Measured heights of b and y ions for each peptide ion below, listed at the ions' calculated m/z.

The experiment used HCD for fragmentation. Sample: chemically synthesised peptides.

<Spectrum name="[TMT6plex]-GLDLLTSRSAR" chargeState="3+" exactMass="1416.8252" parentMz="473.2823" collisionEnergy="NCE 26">
<MZ>175.119 288.664 333.188 339.188 400.276 452.272 509.786 515.303 543.329 586.845 622.364 628.387 677.369 741.471</MZ>
<RelativeIntensity>0.09 0.01 0.02 0.01 0.02 1.00 0.01 0.52 0.02 0.01 0.10 0.17 0.01 0.05</RelativeIntensity>
<label>"y1" "y5++" "y3" "y6++" "b2" "y8++" "y9++" "b3" "b8++" "b9++" "b10++" "b4" "y6" "b5"</label>
</Spectrum>

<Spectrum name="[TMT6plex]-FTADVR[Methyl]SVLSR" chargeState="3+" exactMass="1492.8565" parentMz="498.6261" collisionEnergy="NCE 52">
<MZ>175.119 262.151 366.230 375.235 377.239 415.764 467.271 474.303 478.286 510.787 549.323 561.336 664.350 763.419</MZ>
<RelativeIntensity>1.00 0.22 0.03 0.25 0.47 0.29 0.04 0.21 0.41 0.02 0.18 0.69 0.64 0.05</RelativeIntensity>
<label>"y1" "y2" "y6++" "y3" "b1" "y7++" "b6++" "y4" "b2" "b7++" "b3" "y5" "b4" "b5"</label>
</Spectrum>

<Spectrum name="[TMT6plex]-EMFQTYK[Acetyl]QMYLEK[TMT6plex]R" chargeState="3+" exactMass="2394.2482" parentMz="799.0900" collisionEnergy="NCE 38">
<MZ>175.119 266.692 331.213 359.213 387.755 469.287 490.253 532.377 534.807 598.837 637.322 661.419 683.889 765.380 774.503 815.945 866.428 879.974 937.567 953.508 1019.029 1029.491 1068.607 1111.076 1196.666 1199.597 1327.655 1366.771 1458.696 1529.835</MZ>
<RelativeIntensity>0.67 0.53 0.58 1.00 0.06 0.11 0.62 0.35 0.10 0.08 0.54 0.11 0.10 0.59 0.16 0.09 0.38 0.05 0.21 0.09 0.04 0.23 0.17 0.10 0.14 0.10 0.05 0.10 0.04 0.05</RelativeIntensity>
<label>"y1" "y2++" "y3++" "b1" "y4++" "y5++" "b2" "y2" "y6++" "y7++" "b3" "y3" "y8++" "b4" "y4" "y10++" "b5" "y11++" "y5" "y12++" "y13++" "b6" "y6" "b13++" "y7" "b7" "b8" "y8" "b9" "y9"</label>
</Spectrum>